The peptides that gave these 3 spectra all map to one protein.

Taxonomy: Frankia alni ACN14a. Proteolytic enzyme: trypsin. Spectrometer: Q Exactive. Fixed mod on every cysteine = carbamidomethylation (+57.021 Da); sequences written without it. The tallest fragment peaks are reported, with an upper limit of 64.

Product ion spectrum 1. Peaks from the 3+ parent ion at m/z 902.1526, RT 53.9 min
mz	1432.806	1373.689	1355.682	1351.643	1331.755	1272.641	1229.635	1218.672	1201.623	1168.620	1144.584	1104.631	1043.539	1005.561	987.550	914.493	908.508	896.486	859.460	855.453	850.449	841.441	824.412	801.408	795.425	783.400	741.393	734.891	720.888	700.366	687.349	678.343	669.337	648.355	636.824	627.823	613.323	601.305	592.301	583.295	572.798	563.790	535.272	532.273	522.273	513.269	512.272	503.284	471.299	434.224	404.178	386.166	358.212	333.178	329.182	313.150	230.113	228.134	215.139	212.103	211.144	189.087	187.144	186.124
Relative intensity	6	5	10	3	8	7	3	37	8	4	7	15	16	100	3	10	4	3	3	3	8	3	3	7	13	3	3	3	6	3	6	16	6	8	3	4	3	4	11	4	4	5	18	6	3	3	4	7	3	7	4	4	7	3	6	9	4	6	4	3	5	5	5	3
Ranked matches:
1. STGGTKPATLETGATINVPLFITTGEK: 0.99
Fragment matches: 187.14 = internal TL-CO, 189.09 = b(2)+, 211.14 = internal PL, 212.10 = internal TGA-H2O, 215.14 = internal TL, 228.13 = internal IN, 230.11 = internal TGA, 329.18 = internal TIN, 333.18 = y(3)+, 358.21 = internal PLF, 386.17 = b(5)-H2O+, 404.18 = b(5)+, 434.22 = y(4)+, 471.30 = internal PLFI, 503.28 = y(9)++, 512.27 = internal PATLE, 513.27 = b(11)-H2O++, 522.27 = b(11)++, 532.27 = b(6)+, 535.27 = y(5)+, 563.79 = b(12)-H2O++, 572.80 = b(12)++, 592.30 = b(13)-H2O++, 601.31 = b(13)++, 613.32 = internal PATLET, 627.82 = b(14)-H2O++, 636.82 = b(14)++, 648.36 = y(6)+, 678.34 = b(15)-H2O++, 687.35 = b(15)++, 700.37 = b(8)+, 734.89 = b(16)-H2O++, 783.40 = b(9)-H2O+, 795.43 = y(7)+, 801.41 = b(9)+, 841.44 = b(18)-H2O++, 850.45 = b(18)++, 908.51 = y(8)+, 914.49 = b(10)+, 987.55 = y(9)-H2O+, 1005.56 = y(9)+, 1043.54 = b(11)+, 1104.63 = y(10)+, 1144.58 = b(12)+, 1218.67 = y(11)+, 1272.64 = b(14)+, 1331.76 = y(12)+, 1355.68 = b(15)-H2O+, 1373.69 = b(15)+, 1432.81 = y(13)+

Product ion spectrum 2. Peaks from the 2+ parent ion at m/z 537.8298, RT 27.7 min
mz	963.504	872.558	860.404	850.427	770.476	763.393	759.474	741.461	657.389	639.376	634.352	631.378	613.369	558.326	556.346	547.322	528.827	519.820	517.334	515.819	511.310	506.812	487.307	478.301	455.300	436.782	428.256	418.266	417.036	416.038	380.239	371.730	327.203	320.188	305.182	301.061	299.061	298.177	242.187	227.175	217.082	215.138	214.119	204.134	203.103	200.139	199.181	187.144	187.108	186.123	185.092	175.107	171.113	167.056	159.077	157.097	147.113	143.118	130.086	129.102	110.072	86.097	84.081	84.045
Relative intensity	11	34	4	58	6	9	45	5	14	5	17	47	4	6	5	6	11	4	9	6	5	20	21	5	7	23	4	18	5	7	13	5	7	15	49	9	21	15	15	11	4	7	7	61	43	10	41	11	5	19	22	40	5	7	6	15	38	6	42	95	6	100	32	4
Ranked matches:
1. TTLKNVLTGK: 0.99
Fragment matches: 84.08 = immonium K-NH3, 86.10 = immonium L/I, 129.10 = y(1)-H2O+, 130.09 = y(1)-NH3+, 147.11 = y(1)+, 159.08 = internal TG, 175.11 = a(2)+, 185.09 = b(2)-H2O+, 186.12 = y(2)-H2O+, 187.11 = y(2)-NH3+, 187.14 = internal TL-CO, 203.10 = b(2)+, 204.13 = y(2)+, 214.12 = internal NV, 215.14 = internal TL, 242.19 = internal LK, 298.18 = b(3)-H2O+, 305.18 = y(3)+, 327.20 = internal NVL, 371.73 = y(7)-NH3++, 380.24 = y(7)++, 418.27 = y(4)+, 436.78 = y(8)++, 455.30 = internal LKNV, 478.30 = y(9)-H2O++, 487.31 = y(9)++, 517.33 = y(5)+, 528.83 = p-H2O++, 558.33 = b(5)+, 613.37 = y(6)-H2O+, 631.38 = y(6)+, 639.38 = b(6)-H2O+, 657.39 = b(6)+, 741.46 = y(7)-H2O+, 759.47 = y(7)+, 770.48 = b(7)+, 872.56 = y(8)+
Further peaks fit a co-eluting peptide: ILSESGTTLR, 2+, precursor 538.80. Ions: 227.18 = b(2)+, 547.32 = y(5)+, 634.35 = y(6)+, 763.39 = y(7)+, 850.43 = y(8)+, 963.50 = y(9)+

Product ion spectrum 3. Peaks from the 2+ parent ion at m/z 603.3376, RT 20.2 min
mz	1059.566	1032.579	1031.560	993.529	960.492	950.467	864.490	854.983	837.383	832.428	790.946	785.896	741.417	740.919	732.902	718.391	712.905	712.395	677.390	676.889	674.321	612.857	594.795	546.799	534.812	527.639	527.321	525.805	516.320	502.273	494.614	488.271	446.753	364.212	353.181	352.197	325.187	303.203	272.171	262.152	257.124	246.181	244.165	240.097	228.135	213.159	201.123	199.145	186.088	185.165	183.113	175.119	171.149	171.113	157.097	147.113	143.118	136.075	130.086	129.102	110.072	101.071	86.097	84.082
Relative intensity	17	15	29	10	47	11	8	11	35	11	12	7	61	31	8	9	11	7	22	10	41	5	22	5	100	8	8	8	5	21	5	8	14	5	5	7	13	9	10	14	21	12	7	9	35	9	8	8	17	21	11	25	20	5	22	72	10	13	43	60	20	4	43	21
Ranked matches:
1. VVDRTFNAGVK: 0.99
Fragment matches: 84.08 = immonium K-NH3, 129.10 = y(1)-H2O+, 130.09 = y(1)-NH3+, 147.11 = y(1)+, 171.15 = a(2)+, 199.15 = b(2)+, 228.14 = internal AGV, 246.18 = y(2)+, 303.20 = y(3)+, 446.75 = y(8)++, 718.39 = b(6)+, 832.43 = b(7)+, 960.49 = b(9)+, 1031.56 = a(10)+, 1059.57 = b(10)+

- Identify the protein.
  Elongation factor P (efp, Q0RF73).

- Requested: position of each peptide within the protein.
  TTLKNVLTGK (29-38), VVDRTFNAGVK (39-49), STGGTKPATLETGATINVPLFITTGEK (135-161).

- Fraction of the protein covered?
  48/177 residues (27%).